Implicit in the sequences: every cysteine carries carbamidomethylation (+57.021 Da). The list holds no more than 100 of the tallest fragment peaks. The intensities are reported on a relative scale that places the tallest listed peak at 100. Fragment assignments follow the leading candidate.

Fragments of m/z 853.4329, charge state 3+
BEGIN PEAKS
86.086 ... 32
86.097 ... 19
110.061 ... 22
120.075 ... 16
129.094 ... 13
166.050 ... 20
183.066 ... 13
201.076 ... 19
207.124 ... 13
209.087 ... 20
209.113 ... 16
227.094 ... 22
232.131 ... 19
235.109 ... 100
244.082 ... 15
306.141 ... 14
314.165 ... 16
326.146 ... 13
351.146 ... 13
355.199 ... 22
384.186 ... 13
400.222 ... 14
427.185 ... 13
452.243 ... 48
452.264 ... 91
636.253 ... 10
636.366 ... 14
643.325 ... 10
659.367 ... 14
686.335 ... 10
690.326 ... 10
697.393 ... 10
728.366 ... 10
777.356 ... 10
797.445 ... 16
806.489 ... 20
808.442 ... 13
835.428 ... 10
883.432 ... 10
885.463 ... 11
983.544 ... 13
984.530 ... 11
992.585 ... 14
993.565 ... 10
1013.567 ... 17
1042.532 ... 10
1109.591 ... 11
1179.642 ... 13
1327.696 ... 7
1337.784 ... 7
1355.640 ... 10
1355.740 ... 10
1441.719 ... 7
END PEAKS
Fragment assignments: y4 = 452.264, y8 = 806.489, b3 = 314.165, b6 = 697.393, b7-H2O = 808.442, b13-H3PO4 = 1355.640, imm(L/I) = 86.097
Match: EAILNRES(+79.97)QSSTGIGEGIAIPHAK [outside chance]; or EAILNRESQSS(+79.97)TGIGEGIAIPHAK [outside chance]; or EAILNRESQS(+79.97)STGIGEGIAIPHAK [outside chance]; or EAILNRESQSST(+79.97)GIGEGIAIPHAK [outside chance]
The peaks do not settle the modification site.
Observed mass: 2557.277 Da

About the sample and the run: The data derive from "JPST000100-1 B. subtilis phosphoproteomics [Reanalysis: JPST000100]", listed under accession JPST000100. Taxon: Bacillus subtilis. Sample conditions: extract: phosphopeptide enrichment. Digestion of the proteins employed trypsin. The instrument in this experiment was TripleTOF 5600.